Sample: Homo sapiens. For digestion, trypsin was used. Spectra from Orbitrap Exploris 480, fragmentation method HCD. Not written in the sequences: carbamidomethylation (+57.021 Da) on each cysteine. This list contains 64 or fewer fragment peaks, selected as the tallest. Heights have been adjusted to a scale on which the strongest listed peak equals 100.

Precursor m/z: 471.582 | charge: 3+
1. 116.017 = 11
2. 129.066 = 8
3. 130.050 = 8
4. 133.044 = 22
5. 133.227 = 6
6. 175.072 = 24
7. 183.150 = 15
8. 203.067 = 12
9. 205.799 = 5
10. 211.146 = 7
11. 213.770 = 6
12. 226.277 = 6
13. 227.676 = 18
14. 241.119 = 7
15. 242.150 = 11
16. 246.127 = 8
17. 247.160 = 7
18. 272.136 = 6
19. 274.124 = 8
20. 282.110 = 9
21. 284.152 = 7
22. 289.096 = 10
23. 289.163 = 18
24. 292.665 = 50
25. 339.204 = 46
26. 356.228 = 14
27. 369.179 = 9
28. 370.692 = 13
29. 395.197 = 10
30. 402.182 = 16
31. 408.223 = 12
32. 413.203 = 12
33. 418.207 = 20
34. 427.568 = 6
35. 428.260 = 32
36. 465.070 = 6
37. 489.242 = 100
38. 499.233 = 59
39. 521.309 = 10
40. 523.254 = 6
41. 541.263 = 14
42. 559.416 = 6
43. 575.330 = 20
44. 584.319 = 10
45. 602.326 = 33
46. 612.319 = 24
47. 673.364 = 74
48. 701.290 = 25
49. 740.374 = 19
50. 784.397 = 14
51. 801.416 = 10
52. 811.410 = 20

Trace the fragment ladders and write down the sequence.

Neutral precursor mass: 1411.724 Da, from m/z 471.582 at charge 3+.

The y ladder begins at 19.018 (water plus a proton) and is read from the C-terminus:
y2 289.163: +270.145 = maybe N + R; order not shown
y3 418.207: +129.044 = E
y4 489.242: +71.035 = A
y5 602.326: +113.084 = L/I
y6 673.364: +71.038 = A
y7 801.416: +128.052 = Q
From the final y ion to the full peptide (MH+): 611.32 = a gap that this step does not resolve

Start at 1.007 (a proton) and follow the b series from the N-terminus:
b2 211.146: +210.139 = maybe L/I + P; order not shown
b3 339.204: +128.058 = Q
b4 499.233: +160.029 = C(+57.02)
b5 612.319: +113.086 = L/I
b6 740.374: +128.055 = Q
b7 811.410: +71.036 = A

So far the sequence reads [210.139 Da]QCLQALAE[270.145 Da], with masses in place of the unread parts. Read L as L or I.

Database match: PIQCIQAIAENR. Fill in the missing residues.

210.139 Da is PI, whose residues add up to 210.137.
270.145 Da is NR, whose residues add up to 270.144.
The whole peptide comes to 1411.724 Da, against 1411.724 measured.

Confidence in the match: 0.99
Ion assignments: 133.044 is imm C(cam); 183.150 is a2; 211.146 is b2; 242.150 is internal IQ; 246.127 is internal CI-CO; 272.136 is y2-NH3; 274.124 is internal CI; 289.096 is internal QC; 289.163 is y2; 292.665 is y5-H2O++; 339.204 is b3; 402.182 is internal IQC; 418.207 is y3; 489.242 is y4; 499.233 is b4; 584.319 is y5-H2O; 602.326 is y5; 612.319 is b5; 673.364 is y6; 740.374 is b6; 784.397 is y7-NH3; 801.416 is y7; 811.410 is b7